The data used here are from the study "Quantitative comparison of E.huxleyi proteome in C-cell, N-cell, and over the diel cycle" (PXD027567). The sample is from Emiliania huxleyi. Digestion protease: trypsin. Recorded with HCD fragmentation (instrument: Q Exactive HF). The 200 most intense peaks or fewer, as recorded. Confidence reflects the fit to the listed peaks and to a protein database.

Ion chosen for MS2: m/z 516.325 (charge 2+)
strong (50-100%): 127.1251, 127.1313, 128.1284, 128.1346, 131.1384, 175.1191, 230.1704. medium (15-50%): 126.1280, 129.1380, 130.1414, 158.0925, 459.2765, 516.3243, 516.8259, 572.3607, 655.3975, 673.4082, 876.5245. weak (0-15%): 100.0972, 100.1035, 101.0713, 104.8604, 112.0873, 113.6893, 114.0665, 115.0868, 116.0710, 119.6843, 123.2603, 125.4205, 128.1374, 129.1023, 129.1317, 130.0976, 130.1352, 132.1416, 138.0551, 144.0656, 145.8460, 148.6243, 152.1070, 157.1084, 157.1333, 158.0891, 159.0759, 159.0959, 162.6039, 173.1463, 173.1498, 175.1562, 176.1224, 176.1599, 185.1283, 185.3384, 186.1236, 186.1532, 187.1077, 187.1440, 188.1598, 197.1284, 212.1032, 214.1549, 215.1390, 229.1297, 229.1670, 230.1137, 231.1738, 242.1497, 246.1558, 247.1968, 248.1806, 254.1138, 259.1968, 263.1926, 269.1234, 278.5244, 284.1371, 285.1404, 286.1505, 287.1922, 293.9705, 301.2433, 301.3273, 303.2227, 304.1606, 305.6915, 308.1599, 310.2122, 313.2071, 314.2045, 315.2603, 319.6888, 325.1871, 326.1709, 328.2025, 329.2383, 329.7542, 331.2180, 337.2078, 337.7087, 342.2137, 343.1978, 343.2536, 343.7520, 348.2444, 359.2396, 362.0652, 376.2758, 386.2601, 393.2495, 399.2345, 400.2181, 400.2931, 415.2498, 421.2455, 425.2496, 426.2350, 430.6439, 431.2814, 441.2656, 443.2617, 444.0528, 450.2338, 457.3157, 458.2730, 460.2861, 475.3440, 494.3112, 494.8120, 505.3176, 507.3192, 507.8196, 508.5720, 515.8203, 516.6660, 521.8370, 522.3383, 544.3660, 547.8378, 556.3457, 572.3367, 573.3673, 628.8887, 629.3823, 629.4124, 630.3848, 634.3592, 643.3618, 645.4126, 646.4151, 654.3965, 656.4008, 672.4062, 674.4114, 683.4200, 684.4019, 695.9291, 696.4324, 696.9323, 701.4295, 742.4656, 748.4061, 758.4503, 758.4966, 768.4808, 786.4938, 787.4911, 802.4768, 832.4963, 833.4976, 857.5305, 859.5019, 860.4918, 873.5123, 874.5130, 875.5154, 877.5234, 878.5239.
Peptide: [TMT6plex]-TQLTLAR
Confidence in the match: 0.99
Lower-ranked matches: none close
Matched intensity: 79%
Bonds covered: 6 of 6
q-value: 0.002
Order not fixed by the main ion series: none
Annotated peaks:
- immonium Q, 101.0713
- immonium R-NH3, 112.0873
- tag reporter, 126.1280
- tag reporter, 127.1251
- tag reporter, 127.1313
- tag reporter, 128.1284
- tag reporter, 128.1346
- tag reporter, 128.1374
- tag reporter, 129.1317
- tag reporter, 129.1380
- tag reporter, 130.1352
- tag reporter, 130.1414
- tag reporter, 131.1384
- tag reporter isotope, 132.1416
- y1-H2O, 157.1084
- int LA-CO, 157.1333
- y1-NH3, 158.0925
- y1-NH3 isotope, 159.0959
- y1, 175.1191
- y1 isotope, 176.1224
- int LA, 185.1283
- int LT-CO, 187.1440
- int LT-H2O, 197.1284
- int QL-CO, 214.1549
- int LT, 215.1390
- y2-NH3, 229.1297
- cleaved tag, 230.1704
- cleaved tag isotope, 231.1738
- int QL, 242.1497
- y2, 246.1558
- y5 2+, 287.1922
- a1, 303.2227
- int QLT-H2O, 325.1871
- b1, 331.2180
- y3-NH3, 342.2137
- int QLT, 343.1978
- y3, 359.2396
- a2, 431.2814
- b2-H2O, 441.2656
- y4-NH3, 443.2617
- b2, 459.2765
- y4, 460.2861
- precursor-H2O 2+, 507.3192
- precursor-H2O 2+ isotope, 507.8196
- precursor 2+, 516.3243
- precursor 2+ isotope, 516.8259
- a3, 544.3660
- y5-NH3, 556.3457
- b3, 572.3607
- b3 isotope, 573.3673
- a4, 645.4126
- a4 isotope, 646.4151
- b4-H2O, 655.3975
- b4-H2O isotope, 656.4008
- b4, 673.4082
- b4 isotope, 674.4114
- y6-H2O, 683.4200
- y6-NH3, 684.4019
- y6, 701.4295
- a5, 758.4966
- b5-H2O, 768.4808
- b5, 786.4938
- b5 isotope, 787.4911
- b6, 857.5305